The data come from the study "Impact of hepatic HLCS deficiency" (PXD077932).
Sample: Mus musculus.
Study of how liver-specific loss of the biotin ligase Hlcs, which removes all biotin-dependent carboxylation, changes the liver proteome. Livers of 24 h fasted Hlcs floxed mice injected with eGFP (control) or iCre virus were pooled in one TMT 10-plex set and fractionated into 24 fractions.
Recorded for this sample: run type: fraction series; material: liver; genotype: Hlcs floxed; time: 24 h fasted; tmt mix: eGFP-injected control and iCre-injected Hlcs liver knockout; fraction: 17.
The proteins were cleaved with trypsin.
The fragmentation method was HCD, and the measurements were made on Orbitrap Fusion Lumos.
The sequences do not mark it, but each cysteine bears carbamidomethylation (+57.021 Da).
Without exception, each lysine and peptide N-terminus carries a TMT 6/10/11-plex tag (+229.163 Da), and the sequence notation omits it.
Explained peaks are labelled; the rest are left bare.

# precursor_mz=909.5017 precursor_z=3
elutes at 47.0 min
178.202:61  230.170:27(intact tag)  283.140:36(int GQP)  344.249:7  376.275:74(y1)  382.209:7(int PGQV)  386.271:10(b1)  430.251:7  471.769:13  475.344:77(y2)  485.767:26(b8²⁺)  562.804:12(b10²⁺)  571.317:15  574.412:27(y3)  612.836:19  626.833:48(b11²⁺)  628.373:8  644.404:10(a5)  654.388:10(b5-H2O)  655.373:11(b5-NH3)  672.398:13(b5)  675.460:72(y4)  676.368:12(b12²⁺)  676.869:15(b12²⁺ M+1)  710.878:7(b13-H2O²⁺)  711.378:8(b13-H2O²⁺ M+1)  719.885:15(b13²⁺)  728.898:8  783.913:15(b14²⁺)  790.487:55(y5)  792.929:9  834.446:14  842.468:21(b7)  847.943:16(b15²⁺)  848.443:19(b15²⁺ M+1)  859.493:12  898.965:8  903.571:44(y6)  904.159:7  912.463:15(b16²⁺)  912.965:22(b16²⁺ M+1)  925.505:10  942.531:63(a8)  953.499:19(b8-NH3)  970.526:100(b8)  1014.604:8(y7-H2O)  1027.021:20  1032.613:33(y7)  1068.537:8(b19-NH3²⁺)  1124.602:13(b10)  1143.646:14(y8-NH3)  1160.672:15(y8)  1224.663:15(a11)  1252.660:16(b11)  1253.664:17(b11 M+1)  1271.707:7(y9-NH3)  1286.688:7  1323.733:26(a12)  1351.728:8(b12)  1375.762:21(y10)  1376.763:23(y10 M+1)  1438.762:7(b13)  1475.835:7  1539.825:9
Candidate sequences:
1. RGAGTP[Oxidation]GQPGQVSQQELDTVVK (75%)
2. other (25%)
Observed mass: 2725.483 Da